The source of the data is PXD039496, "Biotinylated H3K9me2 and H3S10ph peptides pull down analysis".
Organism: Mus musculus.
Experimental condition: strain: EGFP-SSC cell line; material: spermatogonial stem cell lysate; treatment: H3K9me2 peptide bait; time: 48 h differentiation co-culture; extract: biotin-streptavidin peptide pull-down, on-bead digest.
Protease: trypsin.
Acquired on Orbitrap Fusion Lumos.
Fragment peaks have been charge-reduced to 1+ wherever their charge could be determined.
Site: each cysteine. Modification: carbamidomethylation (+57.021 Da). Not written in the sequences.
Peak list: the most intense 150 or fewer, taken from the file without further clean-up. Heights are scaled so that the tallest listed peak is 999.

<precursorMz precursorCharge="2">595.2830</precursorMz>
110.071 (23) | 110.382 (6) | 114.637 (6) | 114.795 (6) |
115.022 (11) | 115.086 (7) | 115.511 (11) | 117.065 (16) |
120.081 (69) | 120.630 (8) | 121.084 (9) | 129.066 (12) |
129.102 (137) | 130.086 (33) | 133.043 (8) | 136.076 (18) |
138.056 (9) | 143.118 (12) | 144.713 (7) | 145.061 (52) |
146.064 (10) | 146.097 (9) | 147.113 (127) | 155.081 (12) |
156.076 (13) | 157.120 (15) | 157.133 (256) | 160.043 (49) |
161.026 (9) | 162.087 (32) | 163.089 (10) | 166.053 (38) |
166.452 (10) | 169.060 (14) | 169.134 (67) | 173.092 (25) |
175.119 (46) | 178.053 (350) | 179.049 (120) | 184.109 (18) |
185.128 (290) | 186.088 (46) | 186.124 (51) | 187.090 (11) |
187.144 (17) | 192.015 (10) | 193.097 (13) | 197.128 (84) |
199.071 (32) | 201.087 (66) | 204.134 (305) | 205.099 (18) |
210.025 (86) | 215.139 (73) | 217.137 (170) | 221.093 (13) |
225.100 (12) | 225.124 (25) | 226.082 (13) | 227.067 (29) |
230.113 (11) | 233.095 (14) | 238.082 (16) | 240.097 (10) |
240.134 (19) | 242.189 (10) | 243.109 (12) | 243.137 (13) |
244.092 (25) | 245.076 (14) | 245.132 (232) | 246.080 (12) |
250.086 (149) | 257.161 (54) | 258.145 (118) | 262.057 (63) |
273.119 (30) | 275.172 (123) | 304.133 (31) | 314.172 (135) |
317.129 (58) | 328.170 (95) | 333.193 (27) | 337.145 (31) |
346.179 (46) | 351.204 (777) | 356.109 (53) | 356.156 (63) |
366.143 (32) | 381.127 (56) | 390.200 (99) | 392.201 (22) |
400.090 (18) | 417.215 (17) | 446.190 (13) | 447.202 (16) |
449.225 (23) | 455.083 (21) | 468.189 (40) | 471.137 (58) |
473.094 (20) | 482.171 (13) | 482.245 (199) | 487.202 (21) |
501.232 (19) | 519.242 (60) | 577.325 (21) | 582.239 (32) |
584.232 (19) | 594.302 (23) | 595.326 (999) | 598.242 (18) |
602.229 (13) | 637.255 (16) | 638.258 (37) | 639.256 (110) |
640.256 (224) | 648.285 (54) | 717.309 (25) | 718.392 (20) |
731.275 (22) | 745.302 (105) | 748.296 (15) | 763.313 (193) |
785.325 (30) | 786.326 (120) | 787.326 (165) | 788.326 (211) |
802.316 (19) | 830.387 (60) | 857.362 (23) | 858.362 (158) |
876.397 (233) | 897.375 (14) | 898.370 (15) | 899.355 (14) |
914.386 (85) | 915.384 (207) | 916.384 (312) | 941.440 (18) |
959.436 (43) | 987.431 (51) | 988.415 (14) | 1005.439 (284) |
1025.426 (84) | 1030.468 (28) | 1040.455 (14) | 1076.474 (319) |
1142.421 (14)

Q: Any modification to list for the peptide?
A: Modified: yes (formylation on S5).

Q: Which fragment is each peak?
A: 147.113 = y_1, 275.172 = y_2, 390.200 = y_3, 519.242 = y_4, 648.285 = y_5, 763.313 = y_6, 876.397 = y_7, 1005.439 = y_8, 1076.474 = y_9, 185.128 = b_2, 314.172 = b_3, 129.102 = y_1-18, 130.086 = y_1-17, 257.161 = y_2-18, 258.145 = y_2-17, 501.232 = y_4-18, 745.302 = y_6-18, 987.431 = y_8-18, 988.415 = y_8-17, 157.133 = a_2, 487.202 = internal ELS[+27.9949]E

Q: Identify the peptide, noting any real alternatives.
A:
1. IAELS[+27.9949]EEDQK	0.90

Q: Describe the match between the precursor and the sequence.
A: Calc. m/z 595.2828, error +0.4 ppm.

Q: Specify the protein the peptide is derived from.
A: GTP-binding protein 4 (Gtpbp4, Q99ME9), residues 296 to 305.

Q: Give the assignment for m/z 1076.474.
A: Identity of m/z 1076.474: y_9 - the last 9 residues (AELSEEDQK), charge 1+.

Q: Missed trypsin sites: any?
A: None were missed.